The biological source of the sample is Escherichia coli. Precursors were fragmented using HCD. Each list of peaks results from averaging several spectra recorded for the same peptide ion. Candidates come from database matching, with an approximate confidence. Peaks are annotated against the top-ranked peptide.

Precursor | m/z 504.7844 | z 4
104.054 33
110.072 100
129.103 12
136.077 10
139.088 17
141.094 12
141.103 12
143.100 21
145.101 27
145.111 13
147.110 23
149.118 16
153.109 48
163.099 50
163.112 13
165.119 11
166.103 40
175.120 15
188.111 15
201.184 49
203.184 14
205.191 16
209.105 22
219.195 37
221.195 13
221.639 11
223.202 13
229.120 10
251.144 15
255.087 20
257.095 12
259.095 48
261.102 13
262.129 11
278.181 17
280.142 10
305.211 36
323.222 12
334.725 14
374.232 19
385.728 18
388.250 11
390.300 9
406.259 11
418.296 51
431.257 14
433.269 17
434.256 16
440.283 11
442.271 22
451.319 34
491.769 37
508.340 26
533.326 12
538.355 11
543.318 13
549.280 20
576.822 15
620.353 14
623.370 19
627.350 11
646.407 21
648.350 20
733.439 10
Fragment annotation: 110.072 (immonium H) | 418.296 (b1) | 305.211 (cleaved tag) | 451.319 (y1) | 104.054 (immonium M) | 508.340 (y2) | 646.407 (b3) | 623.370 (y3) | 576.822 (y8²⁺) | 733.439 (b4) | 280.142 (HAA internal) | 390.300 (a1)
First choice: [iTRAQ8plex]-IIDSMIHAAHN[Deamidated]GK[iTRAQ8plex]
Est. probability: 99%
Runners-up: none found
Mods: an iTRAQ 8-plex tag on the N-terminus, deamidation on N11 and an iTRAQ 8-plex tag on K13; Formula: C74[13C]14H146N24[15N]2O25S; Calculated mass: 2015.1084 Da; Intensity explained: 27%; Protein's organism: Escherichia coli